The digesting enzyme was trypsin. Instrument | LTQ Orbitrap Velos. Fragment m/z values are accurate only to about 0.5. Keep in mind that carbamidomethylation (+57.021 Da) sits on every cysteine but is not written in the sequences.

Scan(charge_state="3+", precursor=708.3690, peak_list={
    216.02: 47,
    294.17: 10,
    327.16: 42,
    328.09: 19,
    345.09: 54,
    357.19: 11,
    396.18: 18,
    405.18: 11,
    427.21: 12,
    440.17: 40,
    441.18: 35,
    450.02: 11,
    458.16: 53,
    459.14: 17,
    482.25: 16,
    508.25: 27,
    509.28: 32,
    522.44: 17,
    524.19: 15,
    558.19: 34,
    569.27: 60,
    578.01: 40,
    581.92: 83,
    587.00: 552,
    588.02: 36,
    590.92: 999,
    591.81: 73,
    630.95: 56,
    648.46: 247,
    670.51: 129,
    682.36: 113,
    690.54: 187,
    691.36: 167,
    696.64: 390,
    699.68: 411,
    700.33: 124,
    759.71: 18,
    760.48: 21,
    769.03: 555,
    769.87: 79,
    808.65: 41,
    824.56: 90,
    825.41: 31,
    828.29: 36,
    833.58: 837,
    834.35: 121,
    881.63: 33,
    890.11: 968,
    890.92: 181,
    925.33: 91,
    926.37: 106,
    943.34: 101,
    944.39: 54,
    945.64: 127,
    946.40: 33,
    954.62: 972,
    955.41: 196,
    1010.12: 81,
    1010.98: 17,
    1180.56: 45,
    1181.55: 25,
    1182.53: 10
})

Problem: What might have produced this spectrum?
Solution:
1. NTELELQDPGQVEK[Label:13C(6)15N(2)]EIHK[Label:13C(6)15N(2)] | confident, 99%

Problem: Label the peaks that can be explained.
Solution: 216.02: b2; 327.16: b3-H2O; 345.09: b3; 440.17: b4-H2O; 458.16: b4; 459.14: b4 isotope; 569.27: b5-H2O; 581.92: y10-H2O++; 587.00: b5; 588.02: b5 isotope; 590.92: y10++; 648.46: y11++; 670.51: y5 or y17+++; 682.36: b6-H2O; 700.33: b6; 769.03: y13++; 824.56: y14-H2O++; 828.29: b7; 833.58: y14++; 890.11: y15++; 925.33: b8-H2O; 926.37: b8-NH3; 943.34: b8; 944.39: b8 isotope; 945.64: y16-H2O++; 954.62: y16++; 1180.56: y10; 1181.55: y10 isotope

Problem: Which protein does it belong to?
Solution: Interferon-induced GTP-binding protein Mx2 (MX2, P20592), residues 175 to 192.

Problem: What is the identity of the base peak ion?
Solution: Ion y10++ is the peak at m/z 590.92: the last 10 residues (PGQVEKEIHK), charge 2+.